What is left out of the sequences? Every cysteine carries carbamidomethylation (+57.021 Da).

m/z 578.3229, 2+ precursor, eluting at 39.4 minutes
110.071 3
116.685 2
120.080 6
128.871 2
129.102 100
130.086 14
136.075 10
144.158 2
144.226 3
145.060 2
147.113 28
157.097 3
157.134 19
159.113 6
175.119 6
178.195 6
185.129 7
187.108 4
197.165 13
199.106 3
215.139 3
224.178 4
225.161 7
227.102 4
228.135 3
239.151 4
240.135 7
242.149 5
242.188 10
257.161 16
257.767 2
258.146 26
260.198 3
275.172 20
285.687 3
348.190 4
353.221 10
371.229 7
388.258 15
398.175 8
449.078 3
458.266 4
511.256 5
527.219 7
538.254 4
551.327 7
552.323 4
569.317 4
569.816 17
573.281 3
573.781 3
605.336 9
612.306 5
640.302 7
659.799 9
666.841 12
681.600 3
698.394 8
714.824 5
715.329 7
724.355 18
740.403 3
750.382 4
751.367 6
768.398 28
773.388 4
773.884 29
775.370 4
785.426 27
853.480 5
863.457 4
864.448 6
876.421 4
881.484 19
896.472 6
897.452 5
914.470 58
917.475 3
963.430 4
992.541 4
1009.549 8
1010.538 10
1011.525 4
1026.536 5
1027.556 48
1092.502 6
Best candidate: KLESFYIQK
Posterior probability: 99%
Modified residues: none
Formula: C55H86N12O15
Theoretical neutral mass: 1154.6336 Da
Matched intensity: 67%
Source protein: Beta-hexosaminidase subunit beta (HEXB, P07686)
Protein's organism: Homo sapiens
Observed mass: 1154.631 Da
Order not shown by the fragments: none
Assignments: y1-H2O 129.102 | y7 914.470 | y8 1027.556 | b6 768.398 | y1 147.113 | y6 785.426 | y2-NH3 258.146 | y2 275.172 | b7 881.484 | parent-NH3++ 569.816 | y2-H2O 257.161 | y3 388.258 | y1-NH3 130.086 | y8-NH3 1010.538 | b3-H2O 353.221 | b2 242.188 | Y immonium 136.075 | b5 605.336 | internal SFY 398.175 | b8 1009.549 | y5 698.394 | y4 551.327 | internal ESFY 527.219 | b3 371.229 | b2-NH3 225.161 | F immonium 120.080 | b6-NH3 751.367 | b7-NH3 864.448 | y7-H2O 896.472 | y7-NH3 897.452 | internal SFYI 511.256 | parent-H2O++ 569.317 | b2-H2O 224.178 | b4 458.266 | b6-H2O 750.382 | a6 740.403

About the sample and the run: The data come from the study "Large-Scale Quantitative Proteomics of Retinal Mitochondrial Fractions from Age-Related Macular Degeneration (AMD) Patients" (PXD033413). The material is from Homo sapiens. Conditions of this sample: material: retinal pigment epithelium, organelle-enriched fraction; clinical group: early AMD (Minnesota Grading System stage 2). For digestion, trypsin was used. Acquisition was done on Orbitrap Fusion Lumos.